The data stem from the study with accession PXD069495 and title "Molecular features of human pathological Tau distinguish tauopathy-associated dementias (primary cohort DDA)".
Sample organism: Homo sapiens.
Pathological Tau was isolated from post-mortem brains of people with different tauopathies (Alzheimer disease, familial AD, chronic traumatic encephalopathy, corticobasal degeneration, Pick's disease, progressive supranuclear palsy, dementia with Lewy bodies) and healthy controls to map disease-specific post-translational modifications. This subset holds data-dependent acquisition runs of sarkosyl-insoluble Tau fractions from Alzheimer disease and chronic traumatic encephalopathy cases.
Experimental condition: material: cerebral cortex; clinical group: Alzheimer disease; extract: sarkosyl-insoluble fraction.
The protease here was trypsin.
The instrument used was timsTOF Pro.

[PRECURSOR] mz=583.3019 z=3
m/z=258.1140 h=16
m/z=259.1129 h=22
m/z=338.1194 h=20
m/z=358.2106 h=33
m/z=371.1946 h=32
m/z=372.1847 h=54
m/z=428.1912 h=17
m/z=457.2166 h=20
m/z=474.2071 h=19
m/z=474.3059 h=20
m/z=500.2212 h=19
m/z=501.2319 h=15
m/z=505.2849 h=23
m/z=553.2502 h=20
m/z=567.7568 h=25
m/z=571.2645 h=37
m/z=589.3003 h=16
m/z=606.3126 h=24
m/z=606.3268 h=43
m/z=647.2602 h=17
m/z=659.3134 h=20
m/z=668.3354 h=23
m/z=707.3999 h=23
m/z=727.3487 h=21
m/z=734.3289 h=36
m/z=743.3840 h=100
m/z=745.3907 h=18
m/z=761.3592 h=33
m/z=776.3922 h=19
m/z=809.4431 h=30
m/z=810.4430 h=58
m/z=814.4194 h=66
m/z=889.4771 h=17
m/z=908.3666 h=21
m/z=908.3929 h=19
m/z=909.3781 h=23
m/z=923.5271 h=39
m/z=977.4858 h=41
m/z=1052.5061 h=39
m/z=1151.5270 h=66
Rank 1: ILADALC(pam)YAHTFNPK
Certainty: near certain, 99%
PTMs: propionamide on C7
Molecular formula: C80H122N20O22S
Precursor error: +4.3 ppm
Matched intensity: 47%
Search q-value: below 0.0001
Species: Homo sapiens
What each peak is: {"338.1194": "internal-C(pam)Y", "358.2106": "y3", "371.1946": "internal-LADA", "457.2166": "internal-AHTF", "505.2849": "y4", "567.7568": "y9-NH3 2+", "589.3003": "y5-NH3", "606.3268": "y5", "659.3134": "y11-H2O 2+", "668.3354": "y11 2+", "743.3840": "y6", "761.3592": "y13 2+", "814.4194": "y7", "977.4858": "y8", "1151.5270": "y9"}